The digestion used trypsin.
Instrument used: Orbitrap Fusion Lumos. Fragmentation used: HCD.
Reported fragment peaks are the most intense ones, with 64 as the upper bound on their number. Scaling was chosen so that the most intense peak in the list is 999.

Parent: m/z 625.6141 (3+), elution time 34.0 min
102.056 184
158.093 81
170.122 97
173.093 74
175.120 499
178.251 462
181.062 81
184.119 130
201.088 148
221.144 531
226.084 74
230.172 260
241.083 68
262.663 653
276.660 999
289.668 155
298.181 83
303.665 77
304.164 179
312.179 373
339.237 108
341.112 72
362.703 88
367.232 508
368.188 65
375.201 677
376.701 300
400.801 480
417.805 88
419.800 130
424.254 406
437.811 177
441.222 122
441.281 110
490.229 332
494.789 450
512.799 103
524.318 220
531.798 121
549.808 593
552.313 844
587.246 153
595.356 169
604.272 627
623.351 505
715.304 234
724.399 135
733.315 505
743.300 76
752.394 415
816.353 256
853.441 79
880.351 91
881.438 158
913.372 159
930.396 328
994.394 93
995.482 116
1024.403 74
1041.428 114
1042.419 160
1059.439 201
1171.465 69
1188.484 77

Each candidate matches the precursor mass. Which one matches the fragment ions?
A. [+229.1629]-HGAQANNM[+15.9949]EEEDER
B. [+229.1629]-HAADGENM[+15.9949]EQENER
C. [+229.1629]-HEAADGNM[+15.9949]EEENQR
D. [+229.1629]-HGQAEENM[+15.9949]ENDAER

Answer: D
b and y ions matched to peaks: 7 for A, 4 for B, 3 for C and 20 for D.

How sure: 0.99
Peak assignments:
| m/z | ion |
|---|---|
| 175.12 | y1 +R |
| 304.16 | y2 +E |
| 375.20 | y3 +A |
| 490.23 | y4 +D |
| 604.27 | y5 +N |
| 733.32 | y6 +E |
| 880.35 | y7 +M[+15.9949] |
| 994.39 | y8 +N |
| 367.23 | b1 +[+229.1629]-H |
| 184.12 | b1(2+) |
| 424.25 | b2 +G |
| 552.31 | b3 +Q |
| 276.66 | b3(2+) |
| 623.35 | b4 +A |
| 312.18 | b4(2+) |
| 752.39 | b5 +E |
| 376.70 | b5(2+) |
| 881.44 | b6 +E |
| 441.22 | b6(2+) |
| 995.48 | b7 +N |
| 158.09 | y1-NH3 |
| 587.25 | y5-NH3 |
| 715.30 | y6-H2O |
| 816.35 | y7-CH4SO |
| 930.40 | y8-CH4SO |
| 1059.44 | y9-CH4SO |
| 1188.48 | y10-CH4SO |
| 303.67 | b4-NH3(2+) |
| 368.19 | b5-NH3(2+) |
| 339.24 | a1 |
| 524.32 | a3 |
| 595.36 | a4 |
| 724.40 | a5 |
| 853.44 | a6 |
| 173.09 | AE-CO internal |
| 201.09 | AE internal |
| 102.06 | Imm-E |
| 230.17 | tag ion |